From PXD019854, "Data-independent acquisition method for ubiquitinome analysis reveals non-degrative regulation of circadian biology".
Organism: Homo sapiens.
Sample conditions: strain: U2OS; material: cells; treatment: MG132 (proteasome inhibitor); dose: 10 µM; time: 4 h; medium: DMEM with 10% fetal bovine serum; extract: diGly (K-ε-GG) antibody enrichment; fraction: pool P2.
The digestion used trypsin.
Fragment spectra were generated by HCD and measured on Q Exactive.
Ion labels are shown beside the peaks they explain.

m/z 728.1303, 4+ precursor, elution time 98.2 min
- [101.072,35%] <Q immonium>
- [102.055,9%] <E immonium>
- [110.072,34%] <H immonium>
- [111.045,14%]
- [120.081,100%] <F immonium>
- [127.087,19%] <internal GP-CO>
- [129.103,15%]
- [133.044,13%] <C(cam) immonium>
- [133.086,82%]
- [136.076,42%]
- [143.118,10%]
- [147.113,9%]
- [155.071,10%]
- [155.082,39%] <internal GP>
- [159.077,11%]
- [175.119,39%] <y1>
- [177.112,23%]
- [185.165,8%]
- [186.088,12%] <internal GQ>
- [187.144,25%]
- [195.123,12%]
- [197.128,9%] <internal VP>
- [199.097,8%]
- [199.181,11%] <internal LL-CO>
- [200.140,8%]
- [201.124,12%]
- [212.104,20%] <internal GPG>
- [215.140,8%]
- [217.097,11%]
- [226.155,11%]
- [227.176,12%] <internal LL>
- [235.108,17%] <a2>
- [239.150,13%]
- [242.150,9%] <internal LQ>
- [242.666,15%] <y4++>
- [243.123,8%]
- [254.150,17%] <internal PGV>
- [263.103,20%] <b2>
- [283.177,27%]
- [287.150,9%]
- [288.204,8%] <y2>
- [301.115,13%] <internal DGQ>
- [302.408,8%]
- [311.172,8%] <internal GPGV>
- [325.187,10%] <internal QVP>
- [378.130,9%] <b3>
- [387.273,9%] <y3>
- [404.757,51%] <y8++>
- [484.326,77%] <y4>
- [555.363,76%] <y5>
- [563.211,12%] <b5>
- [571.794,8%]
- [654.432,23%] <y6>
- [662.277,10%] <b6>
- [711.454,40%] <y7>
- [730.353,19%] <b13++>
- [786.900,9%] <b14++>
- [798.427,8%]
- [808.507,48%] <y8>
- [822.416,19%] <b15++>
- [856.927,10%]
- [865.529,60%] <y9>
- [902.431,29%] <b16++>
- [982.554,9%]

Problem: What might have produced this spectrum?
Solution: FDDGQVPEHLLHALAC(cam)LQGPGVAPVLR (strong)

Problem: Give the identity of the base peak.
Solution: The peak at m/z 120.081 belongs to F immonium, i.e. the immonium ion of phenylalanine.

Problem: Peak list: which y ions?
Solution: y1, y2, y3, y4, y5, y6, y7, y8 and y9.